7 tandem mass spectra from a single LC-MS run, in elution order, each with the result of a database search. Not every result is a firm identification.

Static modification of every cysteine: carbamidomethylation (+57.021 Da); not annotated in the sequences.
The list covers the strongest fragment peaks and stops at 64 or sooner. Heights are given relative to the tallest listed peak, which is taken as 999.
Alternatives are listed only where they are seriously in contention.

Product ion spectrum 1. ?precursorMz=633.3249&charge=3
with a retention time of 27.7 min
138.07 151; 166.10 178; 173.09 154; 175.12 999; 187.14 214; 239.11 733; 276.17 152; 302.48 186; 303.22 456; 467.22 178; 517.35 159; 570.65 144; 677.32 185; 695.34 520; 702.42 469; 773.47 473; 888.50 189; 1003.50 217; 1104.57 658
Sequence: HTIDVEVTDDAGQKITR - very high, 99%
Elemental formula: C79H132N24O30 | Measured neutral mass: 1896.953 Da | Order not shown by the fragments: H1-T2, I3-D4, V5-E6, G12-Q13, K14-I15
Fragment ions:
175.12	y1
239.11	b2
1104.57	y10
695.34	b6
773.47	y7
702.42	y6
1003.50	y9
888.50	y8
677.32	b6-H2O
467.22	b4
517.35	y4
276.17	y2

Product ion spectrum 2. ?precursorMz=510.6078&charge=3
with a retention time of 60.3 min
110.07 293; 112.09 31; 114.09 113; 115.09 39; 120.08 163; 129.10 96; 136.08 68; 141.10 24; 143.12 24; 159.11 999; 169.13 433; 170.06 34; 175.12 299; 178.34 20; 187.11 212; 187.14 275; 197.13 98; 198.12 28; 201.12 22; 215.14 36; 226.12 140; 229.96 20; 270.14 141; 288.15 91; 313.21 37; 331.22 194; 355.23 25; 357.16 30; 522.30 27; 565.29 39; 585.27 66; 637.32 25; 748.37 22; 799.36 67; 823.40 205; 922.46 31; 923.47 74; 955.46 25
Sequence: SVTLPQMLDVDRR - high, 90%
Elemental formula: C64H112N20O21S | Measured neutral mass: 1528.802 Da | Order not shown by the fragments: S1-V2, P5-D11
Fragment ions:
159.11	a2
175.12	y1
187.14	internal TL-CO
187.11	b2
331.22	y2
270.14	b3-H2O
226.12	internal PQ
197.13	internal TL-H2O
288.15	b3
585.27	internal PQMLD
565.29	y9++
313.21	y2-H2O
215.14	internal TL
112.09	immonium R-NH3
357.16	internal PQM
198.12	internal PQ-CO
201.12	internal VT

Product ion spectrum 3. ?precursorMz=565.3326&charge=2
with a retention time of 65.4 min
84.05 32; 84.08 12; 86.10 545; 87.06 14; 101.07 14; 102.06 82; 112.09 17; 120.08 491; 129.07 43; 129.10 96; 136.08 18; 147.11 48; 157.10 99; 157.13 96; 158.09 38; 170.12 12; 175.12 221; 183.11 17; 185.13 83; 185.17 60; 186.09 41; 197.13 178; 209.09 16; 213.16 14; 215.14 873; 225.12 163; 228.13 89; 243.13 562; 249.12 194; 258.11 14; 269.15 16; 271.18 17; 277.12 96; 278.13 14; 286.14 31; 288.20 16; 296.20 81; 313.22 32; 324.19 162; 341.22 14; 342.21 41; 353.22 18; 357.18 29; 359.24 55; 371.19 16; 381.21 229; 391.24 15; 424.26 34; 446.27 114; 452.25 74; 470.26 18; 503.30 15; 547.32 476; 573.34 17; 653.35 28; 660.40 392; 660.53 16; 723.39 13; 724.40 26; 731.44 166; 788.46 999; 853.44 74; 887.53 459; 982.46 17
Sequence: ELVGAITSAIR - very high, 99%
Elemental formula: C49H88N14O16 | Measured neutral mass: 1128.651 Da | Order not shown by the fragments: E1-L2
Fragment ions:
788.46	y8
215.14	a2
243.13	b2
86.10	immonium L/I
547.32	y5
887.53	y9
660.40	y6
381.21	b4-H2O
175.12	y1
731.44	y7
225.12	b2-H2O
324.19	b3-H2O
446.27	y4
157.10	internal VG
157.13	internal AI-CO
129.10	internal VG-CO
228.13	internal VGA
185.13	internal AI
102.06	a1
452.25	b5-H2O
185.17	internal LV-CO
359.24	y3
129.07	internal GA
342.21	b3
158.09	y1-NH3
84.05	immonium E-H2O
470.26	b5
271.18	y2-NH3
112.09	immonium R-NH3
288.20	y2
341.22	internal LVGA
101.07	internal GA-CO
213.16	internal LV

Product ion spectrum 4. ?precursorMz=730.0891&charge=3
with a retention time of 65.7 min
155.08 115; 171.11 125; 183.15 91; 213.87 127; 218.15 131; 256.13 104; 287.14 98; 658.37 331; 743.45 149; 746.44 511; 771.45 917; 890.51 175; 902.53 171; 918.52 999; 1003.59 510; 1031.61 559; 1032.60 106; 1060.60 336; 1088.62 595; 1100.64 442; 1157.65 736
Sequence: RPIGSFIFLGPTGVGKTELAK - high, 90%
Elemental formula: C102H166N26O27 | Measured neutral mass: 2187.245 Da | Order not shown by the fragments: R1-F6, G13-V14, G15-L19, A20-K21
Fragment ions:
918.52	b8
771.45	b7
1157.65	y12
1088.62	b10
1031.61	b9
746.44	y7
1003.59	y10
1100.64	y11
658.37	b6
902.53	y9
218.15	y2
171.11	internal IG
155.08	internal GP
256.13	internal GPT

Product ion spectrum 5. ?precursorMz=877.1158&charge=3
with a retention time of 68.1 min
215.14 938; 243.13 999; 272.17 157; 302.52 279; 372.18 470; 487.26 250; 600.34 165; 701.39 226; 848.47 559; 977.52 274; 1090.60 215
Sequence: LEEVDEPRKEWQLEFTIGSAPR - high, 90%
Elemental formula: C117H181N31O38 | Measured neutral mass: 2628.326 Da | Order not shown by the fragments: L1-E2, V4-Q12, G18-A20, P21-R22
Fragment ions:
243.13	b2
215.14	a2
848.47	y8
372.18	b3
977.52	y9
487.26	y5
701.39	y7
1090.60	y10
600.34	y6
272.17	y2

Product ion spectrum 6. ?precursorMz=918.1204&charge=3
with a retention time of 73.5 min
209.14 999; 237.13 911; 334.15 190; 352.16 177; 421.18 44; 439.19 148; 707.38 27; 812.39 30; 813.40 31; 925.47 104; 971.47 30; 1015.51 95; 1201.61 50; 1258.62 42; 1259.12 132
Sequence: HVDSPLYLPSDDERIPQQAVWMR - high, 90%
Elemental formula: C122H186N34O37S | Measured neutral mass: 2751.339 Da | Order not shown by the fragments: H1-V2, P5-Y7, P9-D12, E13-I15, P16-R23
Fragment ions:
209.14	a2
237.13	b2
334.15	b3-H2O
352.16	b3
439.19	b4
925.47	b8
1015.51	y8
421.18	b4-H2O
1258.62	y21++
813.40	y13-H2O++
812.39	b7
707.38	y11++

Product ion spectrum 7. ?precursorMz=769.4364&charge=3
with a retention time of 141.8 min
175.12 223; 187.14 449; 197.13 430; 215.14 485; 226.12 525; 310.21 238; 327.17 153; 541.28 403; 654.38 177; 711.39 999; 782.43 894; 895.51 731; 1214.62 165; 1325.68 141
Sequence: LTIPQTITIMDAILAGLSAAHR - low, 60% / LTLPQTITIMDAILAGLSAAHR - very low, 25%
I/L variants: identical fragment masses.
Measured neutral mass: 2305.287 Da
Fragment ions (best match):
711.39	y7
782.43	y8
895.51	y9
226.12	internal PQ
215.14	b2
187.14	a2
197.13	b2-H2O
541.28	y5
310.21	b3-H2O
175.12	y1
654.38	b6
327.17	internal PQT
1325.68	y13

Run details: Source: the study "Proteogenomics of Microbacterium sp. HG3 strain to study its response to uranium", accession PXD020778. Sample from Microbacterium sp. Sample conditions: strain: HG3. Digestion: trypsin. Analysis was carried out on Q Exactive HF.